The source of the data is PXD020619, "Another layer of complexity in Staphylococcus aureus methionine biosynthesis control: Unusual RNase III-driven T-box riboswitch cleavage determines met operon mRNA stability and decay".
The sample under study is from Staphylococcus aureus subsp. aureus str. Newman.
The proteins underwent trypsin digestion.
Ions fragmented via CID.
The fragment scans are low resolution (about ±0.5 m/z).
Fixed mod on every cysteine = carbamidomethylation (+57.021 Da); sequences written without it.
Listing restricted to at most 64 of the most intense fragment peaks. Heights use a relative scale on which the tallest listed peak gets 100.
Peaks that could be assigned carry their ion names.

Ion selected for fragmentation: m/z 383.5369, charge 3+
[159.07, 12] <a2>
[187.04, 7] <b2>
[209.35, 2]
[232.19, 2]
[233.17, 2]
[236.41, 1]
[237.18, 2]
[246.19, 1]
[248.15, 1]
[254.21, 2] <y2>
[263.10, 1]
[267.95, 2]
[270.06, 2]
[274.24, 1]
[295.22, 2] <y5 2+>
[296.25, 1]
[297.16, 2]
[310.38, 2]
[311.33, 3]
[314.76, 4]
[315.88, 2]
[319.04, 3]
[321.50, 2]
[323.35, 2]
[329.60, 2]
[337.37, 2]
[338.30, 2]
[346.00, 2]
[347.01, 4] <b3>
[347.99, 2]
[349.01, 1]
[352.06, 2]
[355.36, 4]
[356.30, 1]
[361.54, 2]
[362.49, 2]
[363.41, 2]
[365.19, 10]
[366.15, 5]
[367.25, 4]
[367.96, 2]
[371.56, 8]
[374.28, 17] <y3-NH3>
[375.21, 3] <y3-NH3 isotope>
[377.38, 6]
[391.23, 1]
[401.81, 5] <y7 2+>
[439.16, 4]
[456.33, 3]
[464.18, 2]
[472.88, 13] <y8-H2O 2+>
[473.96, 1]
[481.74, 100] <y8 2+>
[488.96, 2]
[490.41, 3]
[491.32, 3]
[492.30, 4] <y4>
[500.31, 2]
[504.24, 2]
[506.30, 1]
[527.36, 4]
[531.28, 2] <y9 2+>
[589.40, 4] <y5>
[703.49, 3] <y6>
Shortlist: {"SVCVNPTHVK[+8.0142]": "99%"}
Chemical formula: C42[13C]6H81N13[15N]2O15S
Calculated mass: 1147.5899 Da
Error: -0.9 ppm
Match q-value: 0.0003
Order not fixed by the main ion series: T7-H8, V9-K10